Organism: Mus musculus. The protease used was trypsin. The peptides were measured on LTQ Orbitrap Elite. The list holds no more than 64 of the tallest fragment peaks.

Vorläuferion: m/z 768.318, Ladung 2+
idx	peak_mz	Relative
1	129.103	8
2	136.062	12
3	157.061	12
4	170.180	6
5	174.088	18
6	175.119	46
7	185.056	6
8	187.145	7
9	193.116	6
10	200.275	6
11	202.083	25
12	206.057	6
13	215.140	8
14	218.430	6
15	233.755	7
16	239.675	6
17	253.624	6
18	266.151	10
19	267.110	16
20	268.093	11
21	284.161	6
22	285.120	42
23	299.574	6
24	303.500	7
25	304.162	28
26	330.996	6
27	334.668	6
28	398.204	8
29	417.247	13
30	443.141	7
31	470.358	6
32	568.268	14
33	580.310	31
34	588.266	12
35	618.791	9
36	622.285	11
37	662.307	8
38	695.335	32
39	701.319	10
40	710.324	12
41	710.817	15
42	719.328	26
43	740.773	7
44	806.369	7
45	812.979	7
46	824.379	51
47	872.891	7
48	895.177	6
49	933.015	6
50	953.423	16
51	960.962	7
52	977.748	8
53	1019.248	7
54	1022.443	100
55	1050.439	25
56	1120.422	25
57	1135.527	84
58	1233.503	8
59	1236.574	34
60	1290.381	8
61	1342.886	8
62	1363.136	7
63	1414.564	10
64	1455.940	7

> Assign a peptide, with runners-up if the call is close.
NSTLS(ph)EEDYIER
Est. probability: 0.99

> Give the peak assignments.
175.119 -> y1, 304.162 -> y2, 417.247 -> y3, 580.310 -> y4, 695.335 -> y5, 824.379 -> y6, 953.423 -> y7, 1120.422 -> y8, 1233.503 -> y9, 202.083 -> b2, 806.369 -> y6-18, 1022.443 -> y8-98, 1135.527 -> y9-98, 568.268 -> y9-98(2+), 1236.574 -> y10-98, 618.791 -> y10-98(2+), 662.307 -> y11-98(2+), 185.056 -> b2-17, 285.120 -> b3-18, 398.204 -> b4-18, 174.088 -> a2, 719.328 -> p-98(2+), 187.145 -> int TL-28, 215.140 -> int TL

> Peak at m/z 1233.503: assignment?
m/z 1233.503 is assigned as y9, that is, the last 9 residues (LSEEDYIER), charge 1+.

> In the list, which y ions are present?
y1, y2, y3, y4, y5, y6, y7, y8 and y9.

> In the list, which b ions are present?
b2.

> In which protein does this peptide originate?
BCL2/adenovirus E1B 19 kDa protein-interacting protein 3 (Bnip3, O55003), residues 84 to 95.